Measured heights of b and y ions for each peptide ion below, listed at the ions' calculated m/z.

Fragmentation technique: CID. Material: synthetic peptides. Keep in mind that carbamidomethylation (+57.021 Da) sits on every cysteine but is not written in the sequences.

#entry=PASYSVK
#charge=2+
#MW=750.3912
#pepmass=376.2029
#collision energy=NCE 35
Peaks
147.1128:120 y1
169.0972:240 b2
246.1812:30 y2
248.6419:20 y4++
256.1292:50 b3
327.6765:20 y6++
333.2133:60 y3
419.1925:50 b4
496.2766:70 y4
506.2245:50 b5
583.3086:999 y5
605.2930:30 b6
654.3457:579 y6

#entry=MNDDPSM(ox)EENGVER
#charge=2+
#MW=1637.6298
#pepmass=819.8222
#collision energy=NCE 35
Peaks
246.0907:30 b2
304.1616:50 y2
361.1176:60 b3
403.2299:20 y3
460.2514:100 y4
476.1446:330 b4
573.1973:70 b5
574.2944:160 y5
582.2535:300 y10++
639.7670:90 y11++
660.2294:20 b6
697.2805:90 y12++
703.3369:130 y6
754.3019:90 y13++
807.2648:90 b7
832.3795:190 y7
936.3074:50 b8
979.4149:60 y8
1065.3500:50 b9
1066.4470:100 y9
1163.4998:999 y10
1179.3928:50 b10
1236.4143:20 b11
1278.5266:150 y11
1335.4828:50 b12
1393.5536:80 y12
1464.5254:40 b13

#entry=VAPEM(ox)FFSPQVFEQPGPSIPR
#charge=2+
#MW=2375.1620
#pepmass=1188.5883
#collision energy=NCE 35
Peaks
569.3406:30 y5
626.3621:20 y6
691.3120:30 b6
723.4148:480 y7
838.3804:60 b7
843.4359:10 y15++
851.4734:130 y8
925.4124:70 b8
980.5160:100 y9
990.4879:20 y17++
1103.5355:999 y19++
1127.5844:220 y10
1139.0541:40 y20++
1150.5238:30 b10
1226.6528:60 y11
1249.5922:90 b11
1354.7114:20 y12
1396.6606:40 b12
1451.7642:440 y13
1525.7031:50 b13
1538.7961:220 y14
1653.7617:160 b14
1685.8646:70 y15
1807.8359:10 b16
1832.9330:30 y16

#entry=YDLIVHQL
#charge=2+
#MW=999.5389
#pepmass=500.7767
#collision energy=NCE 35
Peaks
260.1605:280 y2
279.0975:569 b2
361.7316:80 y6++
371.2001:20 b6++
392.1816:779 b3
397.2194:490 y3
435.2294:250 b7++
505.2657:40 b4
604.3341:180 b5
609.3719:669 y5
722.4559:999 y6
741.3930:100 b6
837.4828:80 y7
869.4516:80 b7

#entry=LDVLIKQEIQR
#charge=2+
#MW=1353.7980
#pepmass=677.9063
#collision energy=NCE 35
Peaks
229.1183:20 b2
303.1775:30 y2
328.1867:220 b3
341.7285:30 b6++
401.2325:50 y6++
416.2616:140 y3
441.2708:230 b4
457.7745:80 y7++
514.3166:140 y8++
526.8212:10 b9++
545.3042:130 y4
554.3548:110 b5
563.8508:999 y9++
621.3643:70 y10++
673.3628:90 y5
801.4577:629 y6
810.5084:50 b7
914.5418:340 y7
939.5510:50 b8
1027.6259:80 y8
1052.6350:30 b9
1180.6936:30 b10

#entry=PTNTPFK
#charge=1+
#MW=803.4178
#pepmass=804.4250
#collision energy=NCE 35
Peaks
294.1812:70 y2
313.1506:70 b3
391.2340:999 y3
414.1983:290 b4
492.2816:260 y4
511.2511:40 b5
606.3246:220 y5
658.3195:170 b6
707.3723:130 y6

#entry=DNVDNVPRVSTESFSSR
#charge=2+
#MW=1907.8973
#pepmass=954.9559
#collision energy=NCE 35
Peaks
583.2834:110 y5
626.8177:50 y11++
657.2839:20 b6
676.3519:60 y12++
712.3260:10 y6
733.3734:999 y13++
790.8868:30 y14++
813.3737:10 y7
840.4210:30 y15++
897.4424:989 y16++
900.4058:50 y8
910.4377:20 b8
999.4742:40 y9
1096.5382:10 b10
1326.6284:70 b12

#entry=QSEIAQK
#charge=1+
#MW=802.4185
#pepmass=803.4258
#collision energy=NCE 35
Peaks
275.1714:150 y2
345.1405:140 b3
346.2085:849 y3
458.2245:110 b4
459.2926:999 y4
529.2617:260 b5
588.3351:240 y5
657.3203:849 b6
675.3672:190 y6

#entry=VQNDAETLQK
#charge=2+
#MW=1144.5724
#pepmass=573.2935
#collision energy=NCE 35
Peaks
228.1343:230 b2
275.1714:30 y2
342.1772:40 b3
388.2554:30 y3
457.2041:70 b4
489.3031:160 y4
523.7593:160 y9++
528.2413:30 b5
618.3457:110 y5
657.2839:50 b6
689.3828:150 y6
758.3315:10 b7
804.4098:150 y7
871.4156:30 b8
918.4527:999 y8
999.4742:60 b9

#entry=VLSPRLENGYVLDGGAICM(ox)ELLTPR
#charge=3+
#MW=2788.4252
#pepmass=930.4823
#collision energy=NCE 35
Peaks
272.1717:50 y2
373.2194:310 y3
486.3035:80 y4
518.2517:30 y8++
565.3036:20 b10++
599.3875:40 y5
614.8379:20 b11++
667.3338:20 y12++
671.3799:10 b12++
724.8472:30 y13++
728.4301:60 y6
757.4041:60 b14++
781.3893:60 y14++
785.9149:40 b15++
795.4723:30 b7
821.4334:60 b16++
830.9235:20 y15++
875.4655:80 y7
877.9754:90 b17++
909.5153:230 b8
912.4551:150 y16++
957.9907:30 b18++
966.5367:10 b9
1031.5084:20 b19++
1035.4962:130 y8
1096.0298:70 b20++
1129.6000:50 b10
1148.5802:80 y9
1152.5718:220 b21++
1209.1138:999 b22++
1219.6173:30 y10
1228.6685:50 b11
1245.6276:30 y22++
1259.6377:460 b23++
1276.6388:20 y11
1289.1437:20 y23++
1308.1641:10 b24++
1333.6603:20 y12
1341.7526:10 b12
1448.6873:20 y13
1456.7794:20 b13
1641.8595:10 b16